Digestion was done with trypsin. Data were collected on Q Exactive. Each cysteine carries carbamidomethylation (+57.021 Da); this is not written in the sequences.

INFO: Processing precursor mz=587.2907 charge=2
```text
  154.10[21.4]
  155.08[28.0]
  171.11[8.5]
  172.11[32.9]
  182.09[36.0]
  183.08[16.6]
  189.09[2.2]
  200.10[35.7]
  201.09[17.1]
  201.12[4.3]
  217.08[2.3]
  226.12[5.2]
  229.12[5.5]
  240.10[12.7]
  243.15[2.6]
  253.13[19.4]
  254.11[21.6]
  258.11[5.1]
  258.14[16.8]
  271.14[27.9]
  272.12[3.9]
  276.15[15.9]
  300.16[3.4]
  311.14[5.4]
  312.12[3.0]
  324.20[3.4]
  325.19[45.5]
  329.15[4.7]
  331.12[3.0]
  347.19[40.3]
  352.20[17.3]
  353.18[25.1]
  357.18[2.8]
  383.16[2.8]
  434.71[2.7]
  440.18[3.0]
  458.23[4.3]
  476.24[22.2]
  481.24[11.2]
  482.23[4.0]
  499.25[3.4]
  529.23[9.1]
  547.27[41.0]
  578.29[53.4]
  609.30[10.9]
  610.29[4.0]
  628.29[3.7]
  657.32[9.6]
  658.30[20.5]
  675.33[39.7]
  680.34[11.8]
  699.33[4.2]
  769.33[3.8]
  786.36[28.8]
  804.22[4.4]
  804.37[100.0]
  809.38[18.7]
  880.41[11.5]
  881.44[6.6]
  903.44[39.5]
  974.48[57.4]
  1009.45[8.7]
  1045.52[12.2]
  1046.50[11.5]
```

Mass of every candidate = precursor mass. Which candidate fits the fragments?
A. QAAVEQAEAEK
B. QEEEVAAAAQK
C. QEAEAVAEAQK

A. b and y ion matches: 12 for A, 2 for B and 6 for C.

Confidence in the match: confident, 99%
Annotated peaks:
171.11,int. AV
172.11,a2
182.09,b2-H2O
183.08,b2-NH3
200.10,b2
201.09,int. AE
201.12,int. VE-CO
229.12,int. VE
240.10,int. EQ-H2O
243.15,a3
253.13,b3-H2O
254.11,b3-NH3
258.11,int. EQ
258.14,y2-H2O
271.14,b3
272.12,int. AEA
276.15,y2
300.16,int. AVE
311.14,int. EQA-H2O
329.15,int. EQA
347.19,y3
352.20,b4-H2O
353.18,b4-NH3
357.18,int. VEQ
458.23,y4-H2O
476.24,y4
481.24,b5-H2O
482.23,b5-NH3
499.25,b5
547.27,y5
578.29,parent-H2O^2
609.30,b6-H2O
610.29,b6-NH3
657.32,y6-H2O
658.30,y6-NH3
675.33,y6
680.34,b7-H2O
786.36,y7-H2O
804.37,y7
809.38,b8-H2O
880.41,b9-H2O
903.44,y8
974.48,y9
1009.45,b10-H2O
1045.52,y10